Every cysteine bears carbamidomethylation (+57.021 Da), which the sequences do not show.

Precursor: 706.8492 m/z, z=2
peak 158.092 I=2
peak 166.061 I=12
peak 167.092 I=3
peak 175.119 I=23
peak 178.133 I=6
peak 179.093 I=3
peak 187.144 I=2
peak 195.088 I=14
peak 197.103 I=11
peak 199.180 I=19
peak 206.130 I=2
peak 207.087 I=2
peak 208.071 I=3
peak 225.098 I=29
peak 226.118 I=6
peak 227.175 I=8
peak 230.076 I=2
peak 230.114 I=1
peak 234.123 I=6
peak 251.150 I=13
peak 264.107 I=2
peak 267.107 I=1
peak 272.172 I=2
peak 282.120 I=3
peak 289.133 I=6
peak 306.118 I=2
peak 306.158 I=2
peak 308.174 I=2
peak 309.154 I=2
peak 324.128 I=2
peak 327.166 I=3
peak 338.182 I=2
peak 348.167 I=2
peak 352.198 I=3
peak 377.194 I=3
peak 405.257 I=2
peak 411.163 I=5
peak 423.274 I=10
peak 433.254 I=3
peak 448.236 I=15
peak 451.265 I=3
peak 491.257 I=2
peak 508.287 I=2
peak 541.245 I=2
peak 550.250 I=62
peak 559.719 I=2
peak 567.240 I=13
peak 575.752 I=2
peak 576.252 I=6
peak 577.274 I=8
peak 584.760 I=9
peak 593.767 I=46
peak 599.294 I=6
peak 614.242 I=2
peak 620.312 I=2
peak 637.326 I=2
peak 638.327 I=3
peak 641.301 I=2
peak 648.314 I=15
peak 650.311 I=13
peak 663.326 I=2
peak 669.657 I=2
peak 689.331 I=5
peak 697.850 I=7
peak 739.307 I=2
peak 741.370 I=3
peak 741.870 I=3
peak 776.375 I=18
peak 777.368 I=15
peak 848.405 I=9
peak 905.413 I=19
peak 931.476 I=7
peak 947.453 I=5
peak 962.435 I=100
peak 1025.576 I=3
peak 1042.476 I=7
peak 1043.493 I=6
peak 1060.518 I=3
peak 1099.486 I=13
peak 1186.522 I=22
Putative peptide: LLSHGEQAEAAMR (0.99)
Molecular formula: C58H97N19O20S | Calculated mass: 1411.6878 Da | Error: -2.8 ppm | Intensity explained: 74% | Bonds covered: 12 of 12 | Species: Ruegeria pomeroyi | Neutral mass: 1411.684 Da | Stretches of unproven order: none
Matched peaks: 158.092: y1-NH3; 167.092: HG-CO internal; 175.119: y1; 195.088: HG internal; 197.103: SH-CO internal; 199.180: a2; 207.087: SH-H2O internal; 225.098: SH internal; 227.175: b2; 264.107: SHG-H2O internal; 282.120: SHG internal; 289.133: y2-NH3; 306.118: HGE-H2O internal; 306.158: y2; 324.128: HGE internal; 338.182: LSH internal; 377.194: y3; 411.163: SHGE internal; 423.274: a4; 433.254: b4-H2O; 448.236: y4; 451.265: b4; 508.287: b5; 541.245: y10-H2O^2+; 550.250: y10^2+; 577.274: y5; 584.760: y11-H2O^2+; 593.767: y11^2+; 637.326: b6; 641.301: y12-H2O^2+; 648.314: y6; 650.311: y12^2+; 697.850: parent-H2O^2+; 776.375: y7; 905.413: y8; 947.453: b9-H2O; 962.435: y9; 1099.486: y10; 1186.522: y11
Probably co-isolated: IHGTTQPQTIGHAASNGCIR, 3+, precursor 707.02. Ions: 251.150: b2; 308.174: b3; 638.327: b6; 777.368: y7; 848.405: y8; 1042.476: y10

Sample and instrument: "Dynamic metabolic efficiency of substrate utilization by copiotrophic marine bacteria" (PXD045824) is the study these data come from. The study's record names Alteromonas macleodii and Ruegeria pomeroyi DSS-3. Sample conditions: strain: DSS-3; material: cells; medium: acetate. For digestion, trypsin was used. The peptides were measured on Orbitrap Fusion.